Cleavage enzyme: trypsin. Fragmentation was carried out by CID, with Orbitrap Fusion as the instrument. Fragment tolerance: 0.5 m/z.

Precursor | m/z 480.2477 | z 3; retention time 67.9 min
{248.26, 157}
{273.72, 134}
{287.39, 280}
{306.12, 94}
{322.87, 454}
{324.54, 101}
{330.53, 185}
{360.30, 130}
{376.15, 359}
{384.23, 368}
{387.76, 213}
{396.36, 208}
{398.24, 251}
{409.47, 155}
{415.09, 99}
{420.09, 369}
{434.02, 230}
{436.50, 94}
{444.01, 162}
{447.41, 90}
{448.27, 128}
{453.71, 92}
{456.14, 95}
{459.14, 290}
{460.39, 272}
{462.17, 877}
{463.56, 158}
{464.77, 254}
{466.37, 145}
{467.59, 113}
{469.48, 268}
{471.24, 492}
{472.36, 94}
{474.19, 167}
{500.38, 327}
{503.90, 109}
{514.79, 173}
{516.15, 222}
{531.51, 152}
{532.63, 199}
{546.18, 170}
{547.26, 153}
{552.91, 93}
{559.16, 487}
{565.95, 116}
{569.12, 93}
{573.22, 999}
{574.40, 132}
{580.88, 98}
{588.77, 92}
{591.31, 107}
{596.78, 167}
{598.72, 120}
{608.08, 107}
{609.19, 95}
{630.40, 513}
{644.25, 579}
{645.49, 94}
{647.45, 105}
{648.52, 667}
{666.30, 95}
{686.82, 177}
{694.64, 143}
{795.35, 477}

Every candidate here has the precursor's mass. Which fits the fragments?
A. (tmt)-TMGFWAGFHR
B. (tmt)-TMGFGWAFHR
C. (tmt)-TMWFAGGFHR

Chosen: C ((tmt)-TMWFAGGFHR). How many b and y ions does each candidate match? 5 for A, 4 for B and 10 for C.

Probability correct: 0.99
Labelled peaks:
  322.87 y6++
  396.36 y7++
  459.14 y3+
  462.17 b2+ or b6++
  516.15 y4+
  573.22 y5+
  574.40 y5+ isotope
  644.25 y6+
  795.35 b4+